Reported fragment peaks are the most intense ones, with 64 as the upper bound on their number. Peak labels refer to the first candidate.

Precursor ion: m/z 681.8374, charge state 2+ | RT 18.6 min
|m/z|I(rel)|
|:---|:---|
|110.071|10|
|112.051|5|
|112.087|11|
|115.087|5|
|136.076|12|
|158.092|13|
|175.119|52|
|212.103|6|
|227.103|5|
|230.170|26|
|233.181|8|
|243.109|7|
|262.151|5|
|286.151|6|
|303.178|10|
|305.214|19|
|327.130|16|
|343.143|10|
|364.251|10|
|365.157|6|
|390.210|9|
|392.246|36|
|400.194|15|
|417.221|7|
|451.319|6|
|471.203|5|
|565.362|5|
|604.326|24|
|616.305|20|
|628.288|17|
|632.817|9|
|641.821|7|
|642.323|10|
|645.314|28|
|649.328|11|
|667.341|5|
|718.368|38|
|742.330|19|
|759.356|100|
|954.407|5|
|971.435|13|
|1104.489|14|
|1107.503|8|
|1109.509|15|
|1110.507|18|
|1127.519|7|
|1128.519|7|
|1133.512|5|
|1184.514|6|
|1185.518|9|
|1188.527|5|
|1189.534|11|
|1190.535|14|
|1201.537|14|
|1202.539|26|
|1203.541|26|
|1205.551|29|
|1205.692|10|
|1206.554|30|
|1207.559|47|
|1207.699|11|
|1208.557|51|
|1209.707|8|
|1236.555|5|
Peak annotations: y1 +R = 175.12, y2 +Q = 303.18, y3 +N = 417.22, y5 +PM = 645.31, y6 +N = 759.36, y8 +PD = 971.44, b1 +[TMTpro]-S = 392.25, b3 +PD = 604.33, b4 +N = 718.37, y1-NH3 = 158.09, y2-NH3 = 286.15, y3-NH3 = 400.19, y5-NH3 = 628.29, y6-NH3 = 742.33, y8-NH3 = 954.41, a1 = 364.25, internal-PDN = 327.13, internal-NPM = 343.14, internal-PMNQ = 471.20, Imm-R-NH3 = 112.09, tag ion = 305.21
Top hit: [TMTpro]-SPDNPMNQR
Confidence: 99%
Elemental formula: C49[13C]7H92N16[15N]2O19S; Calculated mass: 1361.6682 Da; Intensity explained: 45%; Bonds covered: 6 of 8; Taxon: Homo sapiens; Order not fixed by the main ion series: P2-D3, P5-M6

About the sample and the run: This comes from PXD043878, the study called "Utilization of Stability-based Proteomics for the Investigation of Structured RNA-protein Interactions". Sample species: Homo sapiens. Sample details: strain: LNCaP; material: nuclear lysate. The digestion used trypsin. MS/MS on Orbitrap Exploris 480, fragmentation by HCD.